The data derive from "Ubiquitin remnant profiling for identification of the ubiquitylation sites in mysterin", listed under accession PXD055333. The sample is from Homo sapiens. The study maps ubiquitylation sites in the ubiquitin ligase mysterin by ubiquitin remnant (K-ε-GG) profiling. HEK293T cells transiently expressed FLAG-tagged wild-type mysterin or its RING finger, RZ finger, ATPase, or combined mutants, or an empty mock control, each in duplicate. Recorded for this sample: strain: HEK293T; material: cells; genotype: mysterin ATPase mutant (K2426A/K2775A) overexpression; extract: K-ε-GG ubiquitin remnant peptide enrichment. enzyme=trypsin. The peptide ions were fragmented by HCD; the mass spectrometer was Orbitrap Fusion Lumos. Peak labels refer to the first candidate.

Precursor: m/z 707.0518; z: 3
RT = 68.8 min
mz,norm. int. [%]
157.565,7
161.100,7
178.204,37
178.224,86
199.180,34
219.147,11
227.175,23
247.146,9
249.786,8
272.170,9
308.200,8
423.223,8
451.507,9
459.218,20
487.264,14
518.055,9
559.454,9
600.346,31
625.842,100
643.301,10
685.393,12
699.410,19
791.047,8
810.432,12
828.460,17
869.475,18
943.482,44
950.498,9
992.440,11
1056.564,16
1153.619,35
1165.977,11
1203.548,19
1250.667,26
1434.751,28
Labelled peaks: 272.170 y2 | 487.264 y4 | 600.346 y5 | 699.410 y6 | 828.460 y7 | 943.482 y8 | 1056.564 y9 | 1153.619 y10 | 1250.667 y11 | 625.842 y11(2+) | 1434.751 y13 | 227.175 b2 | 685.393 b5 | 869.475 b7 | 810.432 y7-18 | 199.180 a2 | 423.223 internal PPID | 459.218 internal SK[GG]E
Proposed sequence: LLSK[GG]EPSPPIDEVINTPR, 0.99
PTMs: a diglycine remnant of ubiquitin on K4
Elemental formula: C93H155N25O31
Calculated monoisotopic mass: 2118.1321 Da
Mass error: +0.7 ppm
Intensity explained: 63%
Cleavages seen: 11 of 17
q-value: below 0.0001
Organism: Homo sapiens
Stretches of unproven order: S3-E5, P6-S7, N15-T16, P17-R18